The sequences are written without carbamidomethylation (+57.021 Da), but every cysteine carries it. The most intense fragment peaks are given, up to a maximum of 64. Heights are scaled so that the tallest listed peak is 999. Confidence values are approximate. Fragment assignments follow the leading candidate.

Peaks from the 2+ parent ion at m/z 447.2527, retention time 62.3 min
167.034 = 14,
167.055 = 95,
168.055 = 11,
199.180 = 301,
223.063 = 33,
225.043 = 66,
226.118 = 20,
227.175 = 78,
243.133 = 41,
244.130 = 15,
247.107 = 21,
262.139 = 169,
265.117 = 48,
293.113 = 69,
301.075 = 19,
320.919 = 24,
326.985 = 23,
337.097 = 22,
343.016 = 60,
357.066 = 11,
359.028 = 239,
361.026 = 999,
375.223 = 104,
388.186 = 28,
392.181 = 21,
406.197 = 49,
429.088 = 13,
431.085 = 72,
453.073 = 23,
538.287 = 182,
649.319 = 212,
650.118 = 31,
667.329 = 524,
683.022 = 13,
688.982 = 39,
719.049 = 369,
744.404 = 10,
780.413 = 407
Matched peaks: [(262.139, "y2 +DK"), (375.223, "y3 +L"), (538.287, "y4 +Y"), (667.329, "y5 +E"), (780.413, "y6 +L"), (227.175, "b2 +LL"), (244.130, "y2-H2O"), (649.319, "y5-H2O"), (199.180, "a2"), (243.133, "int LE"), (265.117, "int EY-CO"), (293.113, "int EY"), (388.186, "int LEY-H2O"), (392.181, "int YLD"), (406.197, "int LEY")]
Assignment: LLEYLDK
How sure: weak, 60%
Other contenders: ILEYLDK - very weak, 35%
Leucine and isoleucine cannot be told apart here.

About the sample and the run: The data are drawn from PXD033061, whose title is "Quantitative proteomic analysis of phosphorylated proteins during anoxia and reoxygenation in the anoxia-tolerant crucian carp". The sample was obtained from Carassius carassius. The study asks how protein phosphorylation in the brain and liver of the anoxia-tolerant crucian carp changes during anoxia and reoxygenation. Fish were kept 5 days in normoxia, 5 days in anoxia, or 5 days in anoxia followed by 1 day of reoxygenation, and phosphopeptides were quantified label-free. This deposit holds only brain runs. Sample conditions: material: brain; extract: phosphopeptides (TiO2 enrichment). Proteolysis: trypsin. The instrument in this experiment was Q Exactive.